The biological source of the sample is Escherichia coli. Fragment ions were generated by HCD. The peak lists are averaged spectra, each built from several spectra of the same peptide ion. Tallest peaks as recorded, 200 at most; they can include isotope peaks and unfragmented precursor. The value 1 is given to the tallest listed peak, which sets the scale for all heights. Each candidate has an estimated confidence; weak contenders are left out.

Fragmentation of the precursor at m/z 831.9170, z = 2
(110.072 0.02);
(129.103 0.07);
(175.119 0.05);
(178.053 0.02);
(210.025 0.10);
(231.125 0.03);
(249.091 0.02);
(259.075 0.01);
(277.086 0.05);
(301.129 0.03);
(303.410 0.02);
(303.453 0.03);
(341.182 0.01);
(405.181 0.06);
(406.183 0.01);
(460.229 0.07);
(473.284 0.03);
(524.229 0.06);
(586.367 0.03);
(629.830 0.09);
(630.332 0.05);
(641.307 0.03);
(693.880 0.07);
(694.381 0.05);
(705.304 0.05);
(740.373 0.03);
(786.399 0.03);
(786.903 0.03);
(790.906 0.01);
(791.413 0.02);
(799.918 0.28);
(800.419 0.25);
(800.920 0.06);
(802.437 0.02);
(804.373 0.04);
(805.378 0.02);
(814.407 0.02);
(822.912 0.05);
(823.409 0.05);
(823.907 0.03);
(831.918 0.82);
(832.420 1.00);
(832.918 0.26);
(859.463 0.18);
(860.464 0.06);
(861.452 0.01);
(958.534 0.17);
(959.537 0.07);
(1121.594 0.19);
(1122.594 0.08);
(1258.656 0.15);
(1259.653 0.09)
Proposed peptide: M(+15.99)EKHYVGSEIGQLR
Confidence in the match: 0.99
Modified residues: oxidation on M1
Cleavages seen: 9 of 13
Order taken from the database: M1-E2, S8-E9, G11-L13
Fragment ions:
m/z 110.072: H immonium
m/z 175.119: y1
m/z 249.091: a2
m/z 259.075: b2-H2O
m/z 277.086: b2
m/z 301.129: int. HY
m/z 341.182: b3-CH4SO
m/z 405.181: b3
m/z 406.183: b3 isotope
m/z 473.284: y4
m/z 524.229: b4-H2O
m/z 586.367: y5
m/z 629.830: y11^2+
m/z 630.332: y11^2+ isotope
m/z 641.307: b5-CH4SO
m/z 693.880: y12^2+
m/z 694.381: y12^2+ isotope
m/z 705.304: b5
m/z 740.373: b6-CH4SO
m/z 799.918: prec-CH4SO^2+
m/z 800.419: prec-CH4SO^2+ isotope
m/z 800.920: prec-CH4SO^2+ 2nd isotope
m/z 802.437: y7
m/z 804.373: b6
m/z 805.378: b6 isotope
m/z 822.912: prec-H2O^2+
m/z 823.409: prec-NH3^2+
m/z 823.907: prec-NH3^2+ isotope
m/z 831.918: prec^2+
m/z 832.420: prec^2+ isotope
m/z 832.918: prec^2+ 2nd isotope
m/z 859.463: y8
m/z 860.464: y8 isotope
m/z 958.534: y9
m/z 959.537: y9 isotope
m/z 1121.594: y10
m/z 1122.594: y10 isotope
m/z 1258.656: y11
m/z 1259.653: y11 isotope